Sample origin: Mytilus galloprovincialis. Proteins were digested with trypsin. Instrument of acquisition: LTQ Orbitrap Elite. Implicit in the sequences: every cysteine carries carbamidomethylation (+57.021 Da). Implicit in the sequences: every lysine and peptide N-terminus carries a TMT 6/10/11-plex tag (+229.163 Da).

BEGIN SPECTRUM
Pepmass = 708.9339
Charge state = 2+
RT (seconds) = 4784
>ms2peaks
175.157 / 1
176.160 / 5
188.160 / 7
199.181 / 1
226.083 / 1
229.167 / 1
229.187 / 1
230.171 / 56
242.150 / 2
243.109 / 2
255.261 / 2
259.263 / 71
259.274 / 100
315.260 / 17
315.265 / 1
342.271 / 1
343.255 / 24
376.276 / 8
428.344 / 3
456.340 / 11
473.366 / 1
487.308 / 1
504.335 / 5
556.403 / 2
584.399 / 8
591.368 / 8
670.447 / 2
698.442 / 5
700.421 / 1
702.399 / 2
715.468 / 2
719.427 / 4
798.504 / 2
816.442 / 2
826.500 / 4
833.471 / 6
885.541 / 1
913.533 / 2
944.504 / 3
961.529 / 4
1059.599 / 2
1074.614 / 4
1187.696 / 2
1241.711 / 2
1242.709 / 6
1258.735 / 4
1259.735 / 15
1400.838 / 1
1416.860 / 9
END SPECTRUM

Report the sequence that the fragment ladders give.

The 2+ precursor ion, m/z 708.9339, has neutral mass 1415.853 Da.

y ladder from the C-terminus, baseline water + proton = 19.018:
y1 376.276: +357.258 = K(+229.16)
y3 591.368: +215.092 = a gap consistent with N + T, or Q + S
y4 719.427: +128.059 = Q
y5 833.471: +114.044 = N
y6 961.529: +128.058 = Q
y7 1074.614: +113.085 = L/I
End of the y ladder to MH+: 342.25 = L/I with the terminal +229.16

Series: b; read from: N-terminus; start: a proton (1.007):
b1 343.255: +342.248 = L/I with the terminal +229.16
b2 456.340: +113.085 = L/I
b3 584.399: +128.059 = Q
b4 698.442: +114.043 = N
b5 826.500: +128.058 = Q
The gap from the last b ion to the whole peptide (MH+, less water) is 572.35, which corresponds to a gap (residues unknown)

The steps fix LLQNQ[215.092 Da]K, where a mass stands for residues that they leave open. Mass does not tell L from I, so L stands for either.

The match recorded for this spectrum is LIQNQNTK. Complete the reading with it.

NT accounts for the 215.092 gap (calc. 215.091).
Calculated mass 1415.850 Da; observed 1415.853 Da.

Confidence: very strong, 99%
Identified fragments:
m/z 230.17: intact tag
m/z 315.26: a1
m/z 343.26: b1
m/z 376.28: y1
m/z 428.34: a2
m/z 456.34: b2
m/z 556.40: a3
m/z 584.40: b3
m/z 591.37: y3
m/z 670.45: a4
m/z 698.44: b4
m/z 700.42: prec-NH3(2+)
m/z 702.40: y4-NH3
m/z 719.43: y4
m/z 798.50: a5
m/z 816.44: y5-NH3
m/z 826.50: b5
m/z 833.47: y5
m/z 944.50: y6-NH3
m/z 961.53: y6
m/z 1074.61: y7
m/z 1416.86: prec